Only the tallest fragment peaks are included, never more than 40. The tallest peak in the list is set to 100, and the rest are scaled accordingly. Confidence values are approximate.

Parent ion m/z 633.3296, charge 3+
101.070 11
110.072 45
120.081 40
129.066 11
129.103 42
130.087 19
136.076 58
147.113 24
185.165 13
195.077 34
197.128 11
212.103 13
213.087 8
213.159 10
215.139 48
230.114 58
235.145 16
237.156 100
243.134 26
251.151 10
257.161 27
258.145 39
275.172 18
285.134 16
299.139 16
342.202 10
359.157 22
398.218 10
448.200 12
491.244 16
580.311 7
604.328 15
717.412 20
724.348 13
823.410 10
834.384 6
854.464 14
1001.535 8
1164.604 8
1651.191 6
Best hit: TQEIVYYFHLLTDQK [99%]
PTMs: none | Theoretical neutral mass: 1896.9622 Da | Precursor mass error: +2.5 ppm | Cleavages seen: 10 of 14 | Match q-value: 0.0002 | Observed mass: 1896.967 Da
Assigned peaks: y1 +K 147.113 | y2 +Q 275.172 | y4 +TD 491.244 | y5 +L 604.328 | y6 +L 717.412 | y7 +H 854.464 | y8 +F 1001.535 | y9 +Y 1164.604 | b2 +TQ 230.114 | b3 +E 359.157 | y1-H2O 129.103 | y1-NH3 130.087 | y2-H2O 257.161 | y2-NH3 258.145 | b2-H2O 212.103 | b2-NH3 213.087 | internal IV-CO 185.165 | internal LT-H2O 197.128 | internal IV 213.159 | internal LT 215.139 | internal EI 243.134 | internal HL 251.151 | internal FH 285.134 | internal EIV 342.202 | internal FHL 398.218 | internal YFH 448.200 | imm(Q) 101.070 | imm(H) 110.072 | imm(F) 120.081 | imm(Y) 136.076

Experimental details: Sample details: organism: Treponema pedis; material: cell pellet. The digest was prepared with trypsin. Instrument used: Q Exactive.